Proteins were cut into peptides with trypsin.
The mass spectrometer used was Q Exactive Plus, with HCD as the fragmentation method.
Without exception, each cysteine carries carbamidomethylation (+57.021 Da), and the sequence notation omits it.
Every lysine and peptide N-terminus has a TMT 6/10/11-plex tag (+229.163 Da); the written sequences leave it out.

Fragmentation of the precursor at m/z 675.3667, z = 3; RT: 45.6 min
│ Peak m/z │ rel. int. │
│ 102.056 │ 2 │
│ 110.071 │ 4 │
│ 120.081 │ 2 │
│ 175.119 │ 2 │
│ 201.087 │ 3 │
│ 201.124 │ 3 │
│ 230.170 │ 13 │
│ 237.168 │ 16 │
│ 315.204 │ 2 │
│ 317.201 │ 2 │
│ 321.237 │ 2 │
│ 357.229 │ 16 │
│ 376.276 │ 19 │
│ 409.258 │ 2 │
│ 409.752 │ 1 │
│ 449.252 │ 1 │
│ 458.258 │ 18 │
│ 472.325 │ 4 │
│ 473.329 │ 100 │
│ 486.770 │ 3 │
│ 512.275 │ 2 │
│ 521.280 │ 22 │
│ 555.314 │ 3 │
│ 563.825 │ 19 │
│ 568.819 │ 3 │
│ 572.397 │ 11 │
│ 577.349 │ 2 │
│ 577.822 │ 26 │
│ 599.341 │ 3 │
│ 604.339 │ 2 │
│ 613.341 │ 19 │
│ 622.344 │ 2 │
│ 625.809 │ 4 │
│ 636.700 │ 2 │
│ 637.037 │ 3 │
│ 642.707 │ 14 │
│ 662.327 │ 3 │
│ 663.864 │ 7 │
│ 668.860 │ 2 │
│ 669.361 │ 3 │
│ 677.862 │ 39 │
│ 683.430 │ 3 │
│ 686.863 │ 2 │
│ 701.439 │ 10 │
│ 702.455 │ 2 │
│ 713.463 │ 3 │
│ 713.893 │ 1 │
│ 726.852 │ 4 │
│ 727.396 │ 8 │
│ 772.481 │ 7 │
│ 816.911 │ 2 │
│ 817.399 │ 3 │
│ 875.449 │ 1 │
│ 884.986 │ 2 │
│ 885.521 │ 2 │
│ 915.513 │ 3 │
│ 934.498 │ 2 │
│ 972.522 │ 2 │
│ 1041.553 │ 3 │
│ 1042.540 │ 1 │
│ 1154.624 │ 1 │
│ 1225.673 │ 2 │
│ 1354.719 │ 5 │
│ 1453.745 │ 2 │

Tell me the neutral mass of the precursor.
By the relation M = (m/z − 1.00728) × 3, M is 2023.078 Da.

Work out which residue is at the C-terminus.
The residue is lysine (K).

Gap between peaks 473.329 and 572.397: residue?
Observed difference: 99.068. Matching residue: valine (V). Residue mass: 99.068.

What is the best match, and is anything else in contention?
RLVDSDGS(+79.97)LAEVPK, near certain

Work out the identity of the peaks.
imm E = 102.056 | internal AE = 201.087 | intact tag = 230.170 | y2^2+ = 237.168 | b4^2+ = 357.229 | y1 = 376.276 | b6-H2O^2+ = 449.252 | b6^2+ = 458.258 | y2 = 473.329 | b7^2+ = 486.770 | b8-H3PO4^2+ = 521.280 | y9-H3PO4^2+ = 563.825 | y3 = 572.397 | b9-H3PO4^2+ = 577.822 | b10-H3PO4^2+ = 613.341 | prec-H3PO4^3+ = 642.707 | b10^2+ = 662.327 | prec-H2O^3+ = 669.361 | b11-H3PO4^2+ = 677.862 | y4-H2O = 683.430 | y4 = 701.439 | b11^2+ = 726.852 | b12-H3PO4^2+ = 727.396 | y5 = 772.481 | b6 = 915.513 | b8-H3PO4 = 1041.553 | b10-H3PO4 = 1225.673 | b11-H3PO4 = 1354.719

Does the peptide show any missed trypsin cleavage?
1 in total, after R1.

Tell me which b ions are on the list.
b4, b6, b7, b10 and b11.

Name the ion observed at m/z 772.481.
The m/z 772.481 peak is y5, meaning the last 5 residues (AEVPK), charge 1+.

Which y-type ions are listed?
y1, y2, y3, y4 and y5.